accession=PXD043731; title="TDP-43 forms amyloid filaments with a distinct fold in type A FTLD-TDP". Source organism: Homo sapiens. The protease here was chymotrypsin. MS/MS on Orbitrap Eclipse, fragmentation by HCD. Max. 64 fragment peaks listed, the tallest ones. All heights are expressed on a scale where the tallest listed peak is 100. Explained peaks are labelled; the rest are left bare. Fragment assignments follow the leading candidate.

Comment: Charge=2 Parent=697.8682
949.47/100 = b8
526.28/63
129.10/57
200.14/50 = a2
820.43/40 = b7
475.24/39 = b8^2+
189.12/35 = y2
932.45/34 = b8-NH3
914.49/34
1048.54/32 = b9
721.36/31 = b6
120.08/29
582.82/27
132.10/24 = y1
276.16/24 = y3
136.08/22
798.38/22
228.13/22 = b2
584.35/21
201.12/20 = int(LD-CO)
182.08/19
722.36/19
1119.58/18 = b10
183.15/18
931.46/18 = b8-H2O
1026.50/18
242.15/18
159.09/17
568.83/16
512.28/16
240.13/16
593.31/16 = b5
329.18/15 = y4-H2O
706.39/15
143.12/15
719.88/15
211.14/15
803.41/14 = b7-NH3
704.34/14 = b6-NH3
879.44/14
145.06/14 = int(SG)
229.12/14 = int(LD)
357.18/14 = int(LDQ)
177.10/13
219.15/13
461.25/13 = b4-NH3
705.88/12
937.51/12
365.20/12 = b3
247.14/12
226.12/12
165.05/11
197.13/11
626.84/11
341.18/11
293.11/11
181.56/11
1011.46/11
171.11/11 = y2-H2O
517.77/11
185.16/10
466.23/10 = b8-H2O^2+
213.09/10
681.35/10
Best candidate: QVHLDQVEVASGL
Chance of being right: 0.99
Modifications: none | Elemental formula: C60H99N17O21 | Theoretical neutral mass: 1393.7201 Da | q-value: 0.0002 | Source protein: Cathepsin D (CTSD, P07339) | Residues: 271-283 | Species: Homo sapiens